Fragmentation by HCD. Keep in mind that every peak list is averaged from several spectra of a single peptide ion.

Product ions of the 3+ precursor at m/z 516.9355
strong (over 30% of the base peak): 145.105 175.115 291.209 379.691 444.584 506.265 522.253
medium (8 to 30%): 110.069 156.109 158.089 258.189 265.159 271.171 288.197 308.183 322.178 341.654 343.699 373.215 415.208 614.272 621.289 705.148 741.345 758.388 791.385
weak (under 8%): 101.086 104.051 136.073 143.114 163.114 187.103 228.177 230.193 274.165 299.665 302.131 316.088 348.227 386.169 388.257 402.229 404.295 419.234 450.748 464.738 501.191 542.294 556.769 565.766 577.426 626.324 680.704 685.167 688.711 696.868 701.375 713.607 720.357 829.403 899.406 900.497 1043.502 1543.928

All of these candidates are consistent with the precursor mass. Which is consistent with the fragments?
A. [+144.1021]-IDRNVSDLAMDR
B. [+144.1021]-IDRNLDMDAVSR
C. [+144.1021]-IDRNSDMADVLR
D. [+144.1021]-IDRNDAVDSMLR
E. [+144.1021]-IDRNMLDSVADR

The answer is D. How many b and y ions match? 6 for A, 5 for B, 6 for C, 18 for D and 5 for E.

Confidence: 99%
Fragment assignments:
104.051  M immonium
145.105  cleaved tag
158.089  y_1-NH3
175.115  y_1
230.193  a_1
258.189  b_1
265.159  b_3 2+
271.171  y_2-NH3
288.197  y_2
302.131  internal-VDS
322.178  b_4 2+
373.215  b_2
379.691  b_5 2+
386.169  internal-DRN
415.208  b_6 2+
419.234  y_3
464.738  b_7 2+
501.191  internal-DRND
506.265  y_4
522.253  b_8 2+
556.769  b_9-H2O 2+
565.766  b_9 2+
621.289  y_5
626.324  b_4-NH3
720.357  y_6
741.345  b_5-NH3
791.385  y_7
829.403  b_6
1043.502  b_8